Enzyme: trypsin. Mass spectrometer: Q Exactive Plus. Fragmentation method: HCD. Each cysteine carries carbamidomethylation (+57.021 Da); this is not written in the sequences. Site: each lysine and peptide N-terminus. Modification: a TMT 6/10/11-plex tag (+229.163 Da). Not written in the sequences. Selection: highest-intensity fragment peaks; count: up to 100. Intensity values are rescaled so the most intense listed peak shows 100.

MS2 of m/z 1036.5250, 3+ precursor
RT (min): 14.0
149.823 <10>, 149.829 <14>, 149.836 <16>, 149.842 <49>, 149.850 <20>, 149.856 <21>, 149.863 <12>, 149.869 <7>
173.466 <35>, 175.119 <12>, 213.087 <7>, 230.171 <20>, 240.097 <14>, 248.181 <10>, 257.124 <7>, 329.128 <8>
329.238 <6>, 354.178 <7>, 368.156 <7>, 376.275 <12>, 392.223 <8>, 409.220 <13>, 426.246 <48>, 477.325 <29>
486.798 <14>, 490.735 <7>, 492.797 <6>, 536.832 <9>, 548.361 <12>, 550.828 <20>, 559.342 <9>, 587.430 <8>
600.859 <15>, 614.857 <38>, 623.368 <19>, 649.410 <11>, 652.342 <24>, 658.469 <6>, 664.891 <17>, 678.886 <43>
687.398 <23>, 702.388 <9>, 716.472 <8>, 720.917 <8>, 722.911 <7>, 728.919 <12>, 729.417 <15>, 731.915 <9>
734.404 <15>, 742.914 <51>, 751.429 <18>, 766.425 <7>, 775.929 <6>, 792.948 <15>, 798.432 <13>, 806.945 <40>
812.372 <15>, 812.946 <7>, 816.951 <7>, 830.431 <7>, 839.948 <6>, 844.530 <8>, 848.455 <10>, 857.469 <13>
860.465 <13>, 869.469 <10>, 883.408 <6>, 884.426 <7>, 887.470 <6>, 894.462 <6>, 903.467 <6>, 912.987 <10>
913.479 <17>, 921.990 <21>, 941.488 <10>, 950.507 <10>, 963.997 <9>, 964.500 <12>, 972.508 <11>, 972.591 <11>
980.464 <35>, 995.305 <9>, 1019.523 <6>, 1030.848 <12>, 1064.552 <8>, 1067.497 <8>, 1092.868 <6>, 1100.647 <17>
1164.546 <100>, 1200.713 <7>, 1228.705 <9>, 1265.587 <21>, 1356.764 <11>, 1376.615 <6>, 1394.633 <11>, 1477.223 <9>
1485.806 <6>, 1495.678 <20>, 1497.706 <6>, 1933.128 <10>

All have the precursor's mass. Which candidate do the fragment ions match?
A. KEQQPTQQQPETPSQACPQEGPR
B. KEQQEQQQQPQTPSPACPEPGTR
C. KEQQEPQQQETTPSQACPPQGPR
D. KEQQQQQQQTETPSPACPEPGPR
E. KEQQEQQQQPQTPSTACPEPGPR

Which one? D, KEQQQQQQQTETPSPACPEPGPR.

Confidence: very high, 99%
Peak labels: 175.119 -> y1, 230.171 -> tag ion, 257.124 -> int QQ, 329.128 -> int PAC, 409.220 -> y4-NH3, 426.246 -> y4, 486.798 -> b4++, 490.735 -> y9++, 550.828 -> b5++, 587.430 -> b1, 614.857 -> b6++, 652.342 -> y6, 678.886 -> b7++, 716.472 -> b2, 734.404 -> b8-NH3++, 742.914 -> b8++, 798.432 -> b9-NH3++, 806.945 -> b9++, 812.372 -> y7, 844.530 -> b3, 857.469 -> b10++, 883.408 -> y8, 912.987 -> b11-H2O++, 913.479 -> b11-NH3++, 921.990 -> b11++, 963.997 -> b12-NH3++, 964.500 -> b12-NH3++ isotope, 972.508 -> b12++, 972.591 -> b4, 980.464 -> y9, 1030.848 -> p-NH3+++, 1064.552 -> b14++, 1067.497 -> y10, 1100.647 -> b5, 1164.546 -> y11, 1200.713 -> a6, 1228.705 -> b6, 1265.587 -> y12, 1356.764 -> b7, 1376.615 -> y13-H2O, 1394.633 -> y13, 1495.678 -> y14